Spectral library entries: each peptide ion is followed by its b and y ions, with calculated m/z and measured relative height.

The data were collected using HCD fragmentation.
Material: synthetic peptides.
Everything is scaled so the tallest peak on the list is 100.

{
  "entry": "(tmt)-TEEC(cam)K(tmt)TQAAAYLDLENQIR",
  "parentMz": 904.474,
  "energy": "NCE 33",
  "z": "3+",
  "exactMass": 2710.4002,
  "peakList": {"772.431": [100.0, "y6+"], "774.908": [58.0, "b10++"], "175.119": [50.0, "y1+"], "703.871": [50.0, "b8++"], "739.390": [49.0, "b9++"], "668.353": [48.0, "b7++"], "970.495": [46.0, "b13++"], "530.305": [35.0, "y4+"], "1234.643": [29.0, "y10+"], "887.458": [27.0, "y7+"], "1305.680": [25.0, "y11+"], "856.440": [24.0, "b11++"], "1000.542": [23.0, "y8+"], "1376.717": [23.0, "y12+"], "1163.605": [22.0, "y9+"], "589.303": [19.0, "b3+"], "460.260": [17.0, "b2+"], "659.347": [17.0, "y5+"], "331.218": [16.0, "b1+"], "553.799": [15.0, "b5++"], "604.323": [14.0, "b6++"], "416.262": [10.0, "y3+"], "1504.775": [9.0, "y13+"], "288.203": [8.0, "y2+"], "749.334": [8.0, "b4+"], "1091.559": [8.0, "b15++"], "1269.151": [7.0, "b18++"], "912.982": [6.0, "b12++"], "1406.735": [6.0, "b8+"], "582.306": [4.0, "y9++"]}
}

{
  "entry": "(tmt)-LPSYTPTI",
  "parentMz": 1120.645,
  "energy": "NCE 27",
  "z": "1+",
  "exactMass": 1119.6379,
  "peakList": {"791.450": [100.0, "b5+"], "778.398": [56.0, "y7+"], "343.254": [53.0, "b1+"], "690.402": [34.0, "b4+"], "330.202": [18.0, "y3+"], "527.339": [10.0, "b3+"], "989.551": [7.0, "b7+"], "431.250": [6.0, "y4+"], "440.307": [3.0, "b2+"]}
}

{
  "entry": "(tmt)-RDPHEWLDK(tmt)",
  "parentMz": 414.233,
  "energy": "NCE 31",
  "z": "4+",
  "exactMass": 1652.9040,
  "peakList": {"491.303": [100.0, "y2+"], "432.730": [94.0, "b5++"], "525.770": [62.0, "b6++"], "376.276": [59.0, "y1+"], "368.209": [35.0, "b4++"], "350.849": [29.0, "b6+++"], "501.298": [18.0, "b2+"], "604.387": [18.0, "y3+"], "251.153": [17.0, "b2++"], "582.312": [5.0, "b7++"], "288.822": [4.0, "b5+++"], "864.453": [4.0, "b5+"], "386.271": [2.0, "b1+"], "388.543": [2.0, "b7+++"], "426.886": [2.0, "b8+++"], "790.466": [2.0, "y4+"], "193.639": [1.0, "b1++"], "245.808": [1.0, "b4+++"], "246.155": [1.0, "y2++"]}
}

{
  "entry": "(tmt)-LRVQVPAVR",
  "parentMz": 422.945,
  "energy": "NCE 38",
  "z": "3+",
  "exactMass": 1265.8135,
  "peakList": {"442.277": [100.0, "y4+"], "175.119": [69.0, "y1+"], "497.324": [62.0, "b7++"], "461.805": [37.0, "b6++"], "413.279": [29.0, "b5++"], "363.745": [21.0, "b4++"], "221.642": [18.0, "y4++"], "250.181": [17.0, "b2++"], "541.346": [15.0, "y5+"], "598.424": [13.0, "b3+"], "345.224": [12.0, "y3+"], "546.858": [12.0, "b8++"], "669.404": [9.0, "y6+"], "768.473": [8.0, "y7+"], "343.254": [7.0, "b1+"], "274.187": [5.0, "y2+"], "993.641": [5.0, "b7+"], "299.716": [3.0, "b3++"], "726.482": [3.0, "b4+"], "825.551": [3.0, "b5+"], "499.355": [1.0, "b2+"]}
}

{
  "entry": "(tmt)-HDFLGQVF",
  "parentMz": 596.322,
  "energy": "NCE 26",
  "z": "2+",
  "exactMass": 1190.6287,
  "peakList": {"464.248": [100.0, "b6++"], "927.489": [47.0, "b6+"], "513.782": [21.0, "b7++"], "742.409": [19.0, "b4+"], "799.430": [19.0, "b5+"], "629.324": [14.0, "b3+"], "265.155": [12.0, "y2+"], "371.708": [10.0, "b4++"], "400.219": [9.0, "b5++"], "166.086": [6.0, "y1+"], "482.256": [4.0, "b2+"], "1026.557": [4.0, "b7+"], "367.229": [1.0, "b1+"]}
}

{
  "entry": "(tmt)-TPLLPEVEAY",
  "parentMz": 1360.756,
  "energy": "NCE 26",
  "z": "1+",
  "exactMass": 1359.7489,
  "peakList": {"654.439": [100.0, "b4+"], "1030.546": [25.0, "y9+"], "1108.645": [21.0, "b8+"], "979.603": [20.0, "b7+"], "1179.682": [18.0, "b9+"], "541.355": [16.0, "b3+"], "707.325": [16.0, "y6+"], "880.534": [14.0, "b6+"], "331.218": [12.0, "b1+"], "820.409": [4.0, "y7+"], "751.492": [1.0, "b5+"]}
}

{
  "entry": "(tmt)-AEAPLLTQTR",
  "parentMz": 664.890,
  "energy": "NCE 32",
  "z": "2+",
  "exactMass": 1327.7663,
  "peakList": {"175.119": [100.0, "y1+"], "301.207": [65.0, "b1+"], "430.250": [52.0, "b2+"], "711.424": [49.0, "b5+"], "501.287": [47.0, "b3+"], "828.494": [47.0, "y7+"], "899.531": [41.0, "y8+"], "824.508": [36.0, "b6+"], "925.556": [15.0, "b7+"], "1053.614": [7.0, "b8+"], "505.273": [6.0, "y4+"], "276.167": [4.0, "y2+"], "598.340": [4.0, "b4+"], "618.357": [4.0, "y5+"], "731.441": [3.0, "y6+"]}
}

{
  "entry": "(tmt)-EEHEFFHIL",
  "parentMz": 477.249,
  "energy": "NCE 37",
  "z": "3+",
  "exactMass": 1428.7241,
  "peakList": {"377.682": [100.0, "b4++"], "451.216": [57.0, "b5++"], "488.255": [39.0, "b2+"], "313.161": [33.0, "b3++"], "754.357": [22.0, "b4+"], "901.425": [21.0, "b5+"], "625.314": [19.0, "b3+"], "1048.494": [16.0, "b6+"], "359.213": [15.0, "b1+"], "524.750": [9.0, "b6++"], "245.186": [6.0, "y2+"], "382.245": [4.0, "y3+"], "132.102": [3.0, "y1+"], "593.280": [3.0, "b7++"]}
}

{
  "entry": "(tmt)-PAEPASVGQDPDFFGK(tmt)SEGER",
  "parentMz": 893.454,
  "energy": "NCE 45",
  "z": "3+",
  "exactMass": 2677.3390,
  "peakList": {"527.303": [100.0, "b3+"], "398.260": [61.0, "b2+"], "175.119": [42.0, "y1+"], "361.183": [31.0, "y3+"], "782.425": [25.0, "b6+"], "695.393": [22.0, "b5+"], "624.355": [13.0, "b4+"], "643.341": [11.0, "y9++"], "1285.674": [10.0, "y9+"], "577.258": [9.0, "y5+"], "991.537": [8.0, "y7+"], "749.380": [7.0, "y11++"], "1138.605": [7.0, "y8+"], "1497.754": [7.0, "y11+"], "490.226": [6.0, "y4+"], "938.514": [4.0, "b8+"], "181.095": [3.0, "y3++"], "327.223": [3.0, "b1+"], "881.493": [3.0, "b7+"], "1181.600": [3.0, "b10+"], "304.162": [2.0, "y2+"], "496.272": [2.0, "y7++"], "569.806": [2.0, "y8++"], "934.516": [2.0, "y6+"], "1066.573": [1.0, "b9+"], "1400.701": [1.0, "y10+"]}
}

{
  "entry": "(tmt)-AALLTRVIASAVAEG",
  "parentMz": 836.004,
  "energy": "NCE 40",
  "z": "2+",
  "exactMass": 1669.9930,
  "peakList": {"648.914": [100.0, "b11++"], "613.395": [79.0, "b10++"], "698.448": [67.0, "b12++"], "598.413": [60.0, "b4+"], "301.207": [51.0, "b1+"], "372.244": [46.0, "b2+"], "485.328": [46.0, "b3+"], "733.966": [34.0, "b13++"], "569.879": [25.0, "b9++"], "1296.820": [20.0, "b11+"], "699.460": [17.0, "b5+"], "1370.800": [15.0, "y14+"], "798.488": [14.0, "b14++"], "534.361": [11.0, "b8++"], "477.819": [10.0, "b7++"], "1299.763": [10.0, "y13+"], "1186.679": [9.0, "y12+"], "1225.783": [9.0, "b10+"], "276.119": [8.0, "y3+"], "1073.595": [8.0, "y11+"], "205.082": [5.0, "y2+"], "855.561": [5.0, "b6+"], "1395.889": [5.0, "b12+"]}
}